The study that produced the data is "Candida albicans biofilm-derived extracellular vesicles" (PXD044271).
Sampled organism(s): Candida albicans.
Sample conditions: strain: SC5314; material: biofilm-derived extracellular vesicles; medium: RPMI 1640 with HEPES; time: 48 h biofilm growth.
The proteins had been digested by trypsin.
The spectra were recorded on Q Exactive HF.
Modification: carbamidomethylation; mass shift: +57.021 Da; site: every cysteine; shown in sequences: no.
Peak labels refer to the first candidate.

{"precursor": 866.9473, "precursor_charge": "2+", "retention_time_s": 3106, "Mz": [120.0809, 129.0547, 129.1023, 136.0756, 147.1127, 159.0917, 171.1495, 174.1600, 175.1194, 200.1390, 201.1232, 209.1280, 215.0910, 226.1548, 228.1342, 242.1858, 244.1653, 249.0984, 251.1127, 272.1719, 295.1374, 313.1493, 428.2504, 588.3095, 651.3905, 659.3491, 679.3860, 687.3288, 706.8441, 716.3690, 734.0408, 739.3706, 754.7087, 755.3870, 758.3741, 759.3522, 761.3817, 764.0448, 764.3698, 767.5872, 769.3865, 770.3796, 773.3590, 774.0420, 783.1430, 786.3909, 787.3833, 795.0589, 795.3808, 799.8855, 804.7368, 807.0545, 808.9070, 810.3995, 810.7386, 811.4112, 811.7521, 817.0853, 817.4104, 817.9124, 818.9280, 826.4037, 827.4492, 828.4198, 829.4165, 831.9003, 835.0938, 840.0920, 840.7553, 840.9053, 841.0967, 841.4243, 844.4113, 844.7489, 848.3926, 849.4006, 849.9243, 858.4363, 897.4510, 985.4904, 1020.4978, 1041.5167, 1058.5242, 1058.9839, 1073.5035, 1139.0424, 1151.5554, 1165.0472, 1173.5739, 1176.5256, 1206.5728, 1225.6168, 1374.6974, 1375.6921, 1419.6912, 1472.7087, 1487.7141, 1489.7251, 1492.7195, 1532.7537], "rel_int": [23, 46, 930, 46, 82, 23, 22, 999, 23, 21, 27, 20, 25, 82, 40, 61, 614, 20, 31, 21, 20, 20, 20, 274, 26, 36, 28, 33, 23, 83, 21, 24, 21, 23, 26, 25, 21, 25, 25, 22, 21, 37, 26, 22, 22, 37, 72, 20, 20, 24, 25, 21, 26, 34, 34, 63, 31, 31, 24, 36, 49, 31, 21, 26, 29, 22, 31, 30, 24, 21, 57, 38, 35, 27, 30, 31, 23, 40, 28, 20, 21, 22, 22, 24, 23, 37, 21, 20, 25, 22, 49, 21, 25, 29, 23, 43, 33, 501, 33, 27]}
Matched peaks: 147.11 y1+ +K; 244.17 y2+ +P; 1206.57 y10+; 1419.69 y12+ +NV; 810.40 y14++ +SI; 201.12 b2+ +IS; 428.25 b4+ +IN; 1374.70 b12+; 1489.73 b13+ +D; 129.10 y1-H2O+; 226.15 y2-H2O+; 758.37 y13-NH3++; 1472.71 b13-NH3+; 858.44 p-NH3++; 120.08 imm(F); 1375.69 b12+ isotope
Top candidate: ISINVDFERSNVDPK
Reliability: confident
Formula: C75H121N21O26; Calculated monoisotopic mass: 1731.8792 Da; Bonds covered: 8 of 14; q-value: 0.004; Protein: Agglutinin-like protein 3 (ALS3, Q59L12); Stretches of unproven order: D6-V12